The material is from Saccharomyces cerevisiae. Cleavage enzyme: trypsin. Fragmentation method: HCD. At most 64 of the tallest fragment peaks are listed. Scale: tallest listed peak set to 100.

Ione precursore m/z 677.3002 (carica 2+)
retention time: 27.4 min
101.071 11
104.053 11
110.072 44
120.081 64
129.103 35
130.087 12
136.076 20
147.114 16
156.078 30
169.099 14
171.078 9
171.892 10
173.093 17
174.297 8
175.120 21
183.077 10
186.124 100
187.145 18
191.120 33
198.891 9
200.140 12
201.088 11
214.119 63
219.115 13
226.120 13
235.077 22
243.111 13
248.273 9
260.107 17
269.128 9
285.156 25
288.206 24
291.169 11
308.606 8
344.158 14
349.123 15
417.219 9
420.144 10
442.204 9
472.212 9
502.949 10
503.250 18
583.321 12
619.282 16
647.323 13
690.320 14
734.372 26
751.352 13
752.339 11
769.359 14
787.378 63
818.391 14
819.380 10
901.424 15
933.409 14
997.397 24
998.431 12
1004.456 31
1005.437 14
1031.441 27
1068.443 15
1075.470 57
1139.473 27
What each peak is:
y(1): 156.078
y(2): 243.111
y(3): 344.158
y(4): 472.212
y(5): 619.282
y(6): 690.320
y(7): 787.378
y(8): 901.424
b(2): 219.115
y(7)-18: 769.359
y(8)-18^2+: 442.204
y(9)-17: 1031.441
b(8)-64: 818.391
a(2): 191.120
imm(Q): 101.071
imm(M): 104.053
imm(H): 110.072
imm(F): 120.081
Candidate peptides:
- AFSM[Oxidation]NPAFQTSH 99%
Chemical formula: C59H84N16O19S
Theoretical neutral mass: 1352.5819 Da
Cleavages seen: 9 of 11
Protein: Mitochondrial import receptor subunit TOM40 (TOM40, P23644)
Position in protein: 91-102
Observed mass: 1352.586 Da
Peptide ends: one end was not made by the enzyme